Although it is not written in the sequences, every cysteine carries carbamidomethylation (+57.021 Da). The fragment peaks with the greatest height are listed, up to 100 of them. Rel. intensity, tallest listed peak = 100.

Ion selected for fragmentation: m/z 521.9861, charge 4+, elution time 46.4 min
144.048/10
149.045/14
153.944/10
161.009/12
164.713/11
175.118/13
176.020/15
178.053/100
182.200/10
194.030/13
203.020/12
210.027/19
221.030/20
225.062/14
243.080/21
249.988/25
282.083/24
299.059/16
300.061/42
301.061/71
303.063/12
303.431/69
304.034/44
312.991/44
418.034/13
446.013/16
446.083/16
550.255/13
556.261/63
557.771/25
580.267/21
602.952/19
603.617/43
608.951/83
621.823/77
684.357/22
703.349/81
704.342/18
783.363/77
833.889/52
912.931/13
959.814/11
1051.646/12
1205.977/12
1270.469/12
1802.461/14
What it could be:
- [Acetyl]-SMSATCYKCNRPGHFAR - 99%
Calculated mass: 2083.9139 Da
Explained intensity: 39%
From protein: CCHC-type domain-containing protein (Dvir\GJ25682, A0A0Q9W3E3)
Identified fragments: y1+ 175.118, y6+ 684.357, y9++ 557.771, y10++ 621.823, y11++ 703.349, y12++ 783.363, y13++ 833.889, y13+++ 556.261, y15++ 912.931, y15+++ 608.951, b2-H2O+ 243.080

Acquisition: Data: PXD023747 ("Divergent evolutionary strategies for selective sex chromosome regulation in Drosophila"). Source species: Drosophila virilis. Experimental condition: treatment: FLAG pull-down of MSL2vir-FLAG; extract: anti-FLAG affinity purification, on-bead tryptic digest. The enzyme used for digestion was trypsin. Spectra were acquired by HCD fragmentation; the instrument was Q Exactive HF.